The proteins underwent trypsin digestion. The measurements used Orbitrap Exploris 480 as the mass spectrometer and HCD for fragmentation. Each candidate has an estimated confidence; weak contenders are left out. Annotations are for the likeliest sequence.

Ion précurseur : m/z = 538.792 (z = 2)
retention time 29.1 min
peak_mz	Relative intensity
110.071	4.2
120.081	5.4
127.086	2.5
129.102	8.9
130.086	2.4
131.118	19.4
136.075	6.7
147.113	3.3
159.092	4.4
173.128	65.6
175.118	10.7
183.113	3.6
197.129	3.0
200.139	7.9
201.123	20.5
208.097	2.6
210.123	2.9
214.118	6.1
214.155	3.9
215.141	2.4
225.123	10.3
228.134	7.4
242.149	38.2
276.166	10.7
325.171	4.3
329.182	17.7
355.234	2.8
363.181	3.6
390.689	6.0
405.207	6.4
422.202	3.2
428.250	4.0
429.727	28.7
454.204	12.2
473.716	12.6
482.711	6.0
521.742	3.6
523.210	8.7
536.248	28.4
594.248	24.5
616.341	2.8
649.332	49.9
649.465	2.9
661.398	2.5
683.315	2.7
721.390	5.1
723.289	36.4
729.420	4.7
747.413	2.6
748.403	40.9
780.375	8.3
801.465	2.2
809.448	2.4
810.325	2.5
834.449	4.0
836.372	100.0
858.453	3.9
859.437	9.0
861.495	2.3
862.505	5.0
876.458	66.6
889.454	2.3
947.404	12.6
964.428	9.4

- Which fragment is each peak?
  a2+ (173.128), y1+ (175.118), b2-H2O+ (183.113), internal VQ-CO (200.139), b2+ (201.123), internal VQ (228.134), y2+ (276.166), y5++ (325.171), b3+ (329.182), y3+ (405.207), b4+ (428.250), y7-H2O++ (429.727), y4+ (536.248), y5+ (649.332), y6+ (748.403), y7-H2O+ (858.453), y7-NH3+ (859.437), y7+ (876.458)

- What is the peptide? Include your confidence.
  TVQVIMETR [99%]
Apparently also in the isolation window: LQLEAC(+57.02)GMR [z=2] - b2+ (242.149), b3+ (355.234), y3+ (363.181), y4+ (523.210), y5+ (594.248), y6+ (723.289), y7+ (836.372), y8+ (964.428)